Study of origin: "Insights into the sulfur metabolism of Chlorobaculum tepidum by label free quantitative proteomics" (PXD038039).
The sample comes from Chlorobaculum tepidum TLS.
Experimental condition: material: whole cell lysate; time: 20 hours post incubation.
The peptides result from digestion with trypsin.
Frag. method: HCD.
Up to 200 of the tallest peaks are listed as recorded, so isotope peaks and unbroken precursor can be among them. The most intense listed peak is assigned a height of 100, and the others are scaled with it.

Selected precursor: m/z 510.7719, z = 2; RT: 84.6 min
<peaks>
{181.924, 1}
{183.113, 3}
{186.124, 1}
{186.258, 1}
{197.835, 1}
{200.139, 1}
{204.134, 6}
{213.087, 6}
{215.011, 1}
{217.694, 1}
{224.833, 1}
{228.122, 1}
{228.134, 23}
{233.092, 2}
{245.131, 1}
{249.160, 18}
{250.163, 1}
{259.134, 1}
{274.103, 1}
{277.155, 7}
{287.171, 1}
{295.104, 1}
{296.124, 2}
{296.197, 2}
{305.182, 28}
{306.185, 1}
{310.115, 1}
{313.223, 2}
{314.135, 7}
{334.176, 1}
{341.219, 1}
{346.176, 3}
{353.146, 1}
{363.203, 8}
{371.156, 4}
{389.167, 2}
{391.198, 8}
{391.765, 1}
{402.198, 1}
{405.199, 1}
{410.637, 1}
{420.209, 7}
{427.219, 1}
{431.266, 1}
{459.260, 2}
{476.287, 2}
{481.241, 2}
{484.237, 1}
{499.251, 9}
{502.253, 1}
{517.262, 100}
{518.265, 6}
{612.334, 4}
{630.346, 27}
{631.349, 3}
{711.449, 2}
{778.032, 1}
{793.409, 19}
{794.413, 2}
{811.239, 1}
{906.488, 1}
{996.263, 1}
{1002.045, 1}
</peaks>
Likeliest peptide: GGLYIPDTGK, high, 99%
PTMs: none
Formula: C46H73N11O15
Calculated monoisotopic mass: 1019.5288 Da
Mass error: +0.5 ppm
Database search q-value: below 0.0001
Protein match: Co-chaperonin GroES (groES, Q8KF03)
Location: 23-32
Species: Chlorobaculum tepidum
Measured neutral mass: 1019.529 Da
Assigned peaks: y2-H2O 186.12; a3 200.14; y2 204.13; internal PD 213.09; b3 228.13; internal LY-CO 249.16; internal LY-CO isotope 250.16; y5++ 259.13; internal DTG 274.10; internal LY 277.16; y3-H2O 287.17; internal PDT-H2O 296.12; y3 305.18; y3 isotope 306.19; internal PDT 314.14; internal GLY 334.18; a4 363.20; internal PDTG 371.16; b4 391.20; y4-H2O 402.20; y4 420.21; internal IPDT 427.22; y5-H2O 499.25; parent-NH3++ 502.25; y5 517.26; y5 isotope 518.27; y6-H2O 612.33; y6 630.35; y6 isotope 631.35; y7 793.41; y7 isotope 794.41; y8 906.49